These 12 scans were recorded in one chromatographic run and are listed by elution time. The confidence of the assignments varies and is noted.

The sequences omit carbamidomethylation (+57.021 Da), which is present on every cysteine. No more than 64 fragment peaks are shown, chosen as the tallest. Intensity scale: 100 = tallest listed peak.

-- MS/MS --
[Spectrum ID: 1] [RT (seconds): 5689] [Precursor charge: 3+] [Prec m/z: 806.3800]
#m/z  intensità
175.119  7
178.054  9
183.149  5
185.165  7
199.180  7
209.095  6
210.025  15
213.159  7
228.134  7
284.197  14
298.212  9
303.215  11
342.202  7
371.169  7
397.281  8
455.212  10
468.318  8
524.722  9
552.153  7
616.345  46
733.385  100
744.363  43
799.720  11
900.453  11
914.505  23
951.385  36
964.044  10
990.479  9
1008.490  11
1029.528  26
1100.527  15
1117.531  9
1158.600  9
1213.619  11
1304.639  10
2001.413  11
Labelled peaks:
175.12,y1
303.22,y2
616.35,y5
914.51,y8
1029.53,y9
733.39,y13^2
371.17,b3
951.39,b8
455.21,int PLED
First choice: SPWSNTYDPPLEDGQLPSEKR selected as M+1
Certainty: moderate
Could also be: SPWSN[Deamidated]TYDPPLEDGQLPSEKR [very weak]
A deamidated peptide is hard to tell from a heavier isotope of the unmodified one.

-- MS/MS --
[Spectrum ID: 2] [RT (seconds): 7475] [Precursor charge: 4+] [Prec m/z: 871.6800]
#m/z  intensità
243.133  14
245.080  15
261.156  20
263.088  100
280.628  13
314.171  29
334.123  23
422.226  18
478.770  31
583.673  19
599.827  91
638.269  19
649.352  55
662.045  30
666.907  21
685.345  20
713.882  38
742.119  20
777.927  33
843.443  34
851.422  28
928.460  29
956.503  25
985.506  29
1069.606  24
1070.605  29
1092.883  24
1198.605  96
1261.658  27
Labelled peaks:
263.09,y2
334.12,y3
843.44,b7
422.23,b7^2
478.77,b8^2
1069.61,b9
599.83,b10^2
713.88,b12^2
777.93,b13^2
928.46,b16^2
685.35,b18^3
245.08,y2-18
243.13,int LE
1070.61,b9+i
First choice: LIHQDHVLLEVEQGEDPTLCVHPNYVIADE selected as M+1
Certainty: moderate
Could also be: LIHQDHVLLEVEQGEDPTLCVHPN[Deamidated]YVIADE [very weak]
A deamidated peptide is hard to tell from a heavier isotope of the unmodified one.

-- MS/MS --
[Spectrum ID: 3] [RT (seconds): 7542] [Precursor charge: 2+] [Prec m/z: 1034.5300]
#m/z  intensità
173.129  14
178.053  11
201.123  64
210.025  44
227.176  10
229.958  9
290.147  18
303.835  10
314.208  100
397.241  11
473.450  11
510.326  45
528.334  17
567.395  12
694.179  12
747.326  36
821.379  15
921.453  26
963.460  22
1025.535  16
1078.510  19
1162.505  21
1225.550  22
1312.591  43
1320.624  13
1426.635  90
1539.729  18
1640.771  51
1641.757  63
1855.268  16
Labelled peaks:
290.15,y2
963.46,y8
1078.51,y9
1225.55,y10
1312.59,y11
1426.64,y12
1539.73,y13
1640.77,y14
201.12,b2
314.21,b3
528.33,b5
510.33,b5-18
173.13,a2
1025.54,prec-17^2
227.18,int II
First choice: SIIITINSFDTELSKDDR selected as M+1
Certainty: very strong

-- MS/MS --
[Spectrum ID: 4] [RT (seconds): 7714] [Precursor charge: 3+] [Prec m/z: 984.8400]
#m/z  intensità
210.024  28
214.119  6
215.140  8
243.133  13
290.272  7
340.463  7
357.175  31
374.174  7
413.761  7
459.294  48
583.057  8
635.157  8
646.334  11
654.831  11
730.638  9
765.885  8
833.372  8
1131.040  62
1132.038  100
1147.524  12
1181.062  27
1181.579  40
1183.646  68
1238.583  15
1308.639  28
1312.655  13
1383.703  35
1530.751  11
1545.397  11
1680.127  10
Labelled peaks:
459.29,y4
1312.66,y11
1383.70,y12
1530.75,y13
765.89,y13^2
243.13,b2
357.18,b3
1308.64,b11
654.83,b11^2
1181.06,b20-17^2
1238.58,b21-17^2
215.14,a2
First choice: IENVKPFYTSEIFASNNFLYDPSKK selected as M+1
Certainty: strong

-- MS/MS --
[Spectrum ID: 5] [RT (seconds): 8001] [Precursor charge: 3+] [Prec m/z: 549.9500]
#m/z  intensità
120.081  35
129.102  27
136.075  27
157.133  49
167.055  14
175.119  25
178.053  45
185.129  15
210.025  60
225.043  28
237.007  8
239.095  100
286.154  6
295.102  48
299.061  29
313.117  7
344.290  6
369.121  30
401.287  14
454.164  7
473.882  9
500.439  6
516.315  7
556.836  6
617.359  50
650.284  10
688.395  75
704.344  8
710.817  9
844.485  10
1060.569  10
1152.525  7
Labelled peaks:
175.12,y1
401.29,y3
516.32,y4
617.36,y5
688.40,y6
844.49,y8
1060.57,y10
185.13,b2
157.13,a2
First choice: AIESWDTGVATDLLR selected as M+1
Certainty: very strong

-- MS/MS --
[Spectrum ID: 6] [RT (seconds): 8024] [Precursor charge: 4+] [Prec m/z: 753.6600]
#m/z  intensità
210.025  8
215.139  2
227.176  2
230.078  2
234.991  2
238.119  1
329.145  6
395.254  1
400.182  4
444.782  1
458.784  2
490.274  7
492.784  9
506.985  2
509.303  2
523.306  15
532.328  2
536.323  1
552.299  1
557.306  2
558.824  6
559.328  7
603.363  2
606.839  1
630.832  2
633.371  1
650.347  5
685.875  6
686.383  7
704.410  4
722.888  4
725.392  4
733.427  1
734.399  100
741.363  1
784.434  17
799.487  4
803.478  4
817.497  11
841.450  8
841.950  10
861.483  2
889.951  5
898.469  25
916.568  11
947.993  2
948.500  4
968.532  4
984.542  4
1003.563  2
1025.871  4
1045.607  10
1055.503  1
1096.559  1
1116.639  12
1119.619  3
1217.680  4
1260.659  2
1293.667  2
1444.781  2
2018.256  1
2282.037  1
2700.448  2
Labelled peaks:
559.33,y4
492.78,y9^2
557.31,y10^2
606.84,y11^2
650.35,y12^2
685.88,y13^2
734.40,y14^2
841.45,y16^2
898.47,y17^2
947.99,y18^2
532.33,b5
603.36,b6
704.41,b7
817.50,b8
916.57,b9
458.78,b9^2
1045.61,b10
523.31,b10^2
1116.64,b11
558.82,b11^2
1444.78,b14
722.89,b14^2
725.39,y14-18^2
889.95,y17-17^2
799.49,b8-18
215.14,int TL
230.08,int ND
329.15,int VND
400.18,int AVND
633.37,int PHLATL
841.95,y16^2+i
948.50,y18^2+i
First choice: IAPHLATLVEAVNDVPASVEPSAVALRDR selected as M+1
Certainty: very strong

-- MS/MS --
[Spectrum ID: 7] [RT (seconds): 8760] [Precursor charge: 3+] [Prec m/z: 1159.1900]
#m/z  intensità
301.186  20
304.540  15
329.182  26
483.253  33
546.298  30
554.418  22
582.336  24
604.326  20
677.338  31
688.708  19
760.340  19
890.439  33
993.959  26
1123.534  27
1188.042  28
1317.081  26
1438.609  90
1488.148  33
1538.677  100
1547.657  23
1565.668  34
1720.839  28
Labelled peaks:
546.30,y5
677.34,y6
890.44,y8
993.96,y17^2
1188.04,y20^2
1438.61,y24^2
1488.15,y25^2
1538.68,y26^2
329.18,b4
1565.67,y27-17^2
483.25,b6-18
301.19,a4
First choice: SGALATVDEQEEMQSN[Deamidated]FTQFSFHNVMGSINR
Certainty: weak
Could also be: SGALATVDEQEEMQSNFTQ[Deamidated]FSFHNVMGSINR [very weak]
The doubt is over which residue is modified.

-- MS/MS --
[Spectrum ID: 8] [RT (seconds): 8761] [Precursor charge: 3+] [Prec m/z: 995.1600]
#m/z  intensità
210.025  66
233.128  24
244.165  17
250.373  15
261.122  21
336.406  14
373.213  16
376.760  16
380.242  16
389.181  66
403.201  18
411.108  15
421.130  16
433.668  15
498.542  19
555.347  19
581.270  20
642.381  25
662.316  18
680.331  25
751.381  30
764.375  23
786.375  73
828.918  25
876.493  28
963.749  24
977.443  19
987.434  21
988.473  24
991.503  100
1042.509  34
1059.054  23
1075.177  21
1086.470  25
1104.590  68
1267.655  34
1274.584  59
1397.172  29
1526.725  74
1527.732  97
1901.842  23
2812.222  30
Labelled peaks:
244.17,y2
555.35,y5
642.38,y6
876.49,y8
991.50,y9
1104.59,y10
1267.66,y11
581.27,b5
680.33,b6
751.38,b7
662.32,b6-18
First choice: EHLSNVAFNFINSNQYIDYASPTLPK selected as M+1
Certainty: weak
Could also be: EHLSNVAFNFIN[Deamidated]SNQYIDYASPTLPK [very weak]; EHLSNVAFNFINSN[Deamidated]QYIDYASPTLPK [very weak]; EHLSNVAFN[Deamidated]FINSNQYIDYASPTLPK [very weak]
A deamidated peptide is hard to tell from a heavier isotope of the unmodified one.

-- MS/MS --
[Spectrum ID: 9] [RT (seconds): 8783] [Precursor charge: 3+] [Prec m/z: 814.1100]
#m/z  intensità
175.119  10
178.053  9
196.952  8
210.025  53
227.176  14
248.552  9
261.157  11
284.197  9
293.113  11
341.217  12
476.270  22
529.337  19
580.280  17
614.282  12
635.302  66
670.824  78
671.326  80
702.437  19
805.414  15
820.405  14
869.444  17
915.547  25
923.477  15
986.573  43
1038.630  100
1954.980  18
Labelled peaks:
476.27,y4
702.44,y6
915.55,y8
986.57,y9
284.20,b3
820.41,b7
635.30,b11^2
670.82,b12^2
869.44,b16^2
227.18,int LI
671.33,b12^2+i
First choice: LAVHFHDTYGQALANVLISIEK selected as M+1
Certainty: strong

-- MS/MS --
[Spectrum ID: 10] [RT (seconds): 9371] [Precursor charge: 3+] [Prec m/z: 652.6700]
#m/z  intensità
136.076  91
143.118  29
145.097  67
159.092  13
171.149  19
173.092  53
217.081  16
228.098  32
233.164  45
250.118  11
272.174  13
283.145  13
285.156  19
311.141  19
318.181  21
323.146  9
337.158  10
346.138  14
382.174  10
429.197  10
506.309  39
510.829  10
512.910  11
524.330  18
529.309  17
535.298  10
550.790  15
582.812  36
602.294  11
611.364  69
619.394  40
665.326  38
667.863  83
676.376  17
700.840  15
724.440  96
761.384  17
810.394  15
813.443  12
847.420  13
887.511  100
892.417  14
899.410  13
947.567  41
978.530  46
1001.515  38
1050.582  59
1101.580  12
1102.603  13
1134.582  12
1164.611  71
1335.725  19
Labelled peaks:
524.33,y4
611.36,y5
724.44,y6
887.51,y7
1050.58,y8
1164.61,y9
582.81,y9^2
667.86,y11^2
228.10,b3-18
217.08,int TD
285.16,int GIN
318.18,int FLG
136.08,imm. Y
First choice: GSTDFLGINYYLSHIVR selected as M+1
Certainty: strong

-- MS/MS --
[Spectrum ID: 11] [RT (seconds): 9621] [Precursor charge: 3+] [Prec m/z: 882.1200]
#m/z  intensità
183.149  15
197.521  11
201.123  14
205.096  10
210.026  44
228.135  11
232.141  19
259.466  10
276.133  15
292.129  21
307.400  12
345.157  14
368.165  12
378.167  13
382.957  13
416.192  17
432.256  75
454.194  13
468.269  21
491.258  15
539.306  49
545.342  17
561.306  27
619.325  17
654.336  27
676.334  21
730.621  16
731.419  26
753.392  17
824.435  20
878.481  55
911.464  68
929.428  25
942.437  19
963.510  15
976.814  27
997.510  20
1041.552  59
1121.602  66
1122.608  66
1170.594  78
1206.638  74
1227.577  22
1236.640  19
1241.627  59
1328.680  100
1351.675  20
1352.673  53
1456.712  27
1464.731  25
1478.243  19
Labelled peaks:
232.14,y2
468.27,y4
539.31,y5
654.34,y6
753.39,y7
824.44,y8
911.46,y9
1121.60,y11
561.31,y11^2
1236.64,y12
1351.68,y13
676.33,y13^2
1464.73,y14
378.17,int DVY
1122.61,y11+i
1352.67,y13+i
First choice: AVYQNLDVYLLDDPLSAVDAHVGR selected as M+1
Certainty: moderate
Could also be: AVYQN[Deamidated]LDVYLLDDPLSAVDAHVGR [very weak]
A deamidated peptide is hard to tell from a heavier isotope of the unmodified one.

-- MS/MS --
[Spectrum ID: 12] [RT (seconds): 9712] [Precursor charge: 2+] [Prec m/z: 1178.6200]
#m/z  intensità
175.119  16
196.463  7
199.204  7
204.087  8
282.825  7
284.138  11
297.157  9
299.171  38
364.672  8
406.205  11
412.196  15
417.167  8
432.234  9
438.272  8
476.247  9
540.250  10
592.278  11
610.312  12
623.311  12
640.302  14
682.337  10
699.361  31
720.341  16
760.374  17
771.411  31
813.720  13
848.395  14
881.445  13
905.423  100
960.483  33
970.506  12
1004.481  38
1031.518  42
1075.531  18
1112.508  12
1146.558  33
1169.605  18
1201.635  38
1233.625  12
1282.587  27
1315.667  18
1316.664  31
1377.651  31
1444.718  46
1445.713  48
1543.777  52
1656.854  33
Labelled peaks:
175.12,y1
476.25,y4
623.31,y5
760.37,y6
960.48,y8
1031.52,y9
1201.64,y11
1315.67,y12
1444.72,y13
1543.78,y14
1656.85,y15
299.17,b3
699.36,b7
610.31,b6-18
682.34,b7-17
1169.61,prec-17^2
1316.66,y12+i
1445.71,y13+i
First choice: AINLSEALVENGLASLHFTAER selected as M+1
Certainty: very strong

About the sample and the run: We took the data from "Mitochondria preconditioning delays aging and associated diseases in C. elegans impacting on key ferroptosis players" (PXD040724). Source organism: Caenorhabditis elegans. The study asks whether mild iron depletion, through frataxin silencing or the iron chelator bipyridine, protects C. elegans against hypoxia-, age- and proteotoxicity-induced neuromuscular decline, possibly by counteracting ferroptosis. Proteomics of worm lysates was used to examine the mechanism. The proteins were cleaved with trypsin. What were the spectra measured on? Q Exactive.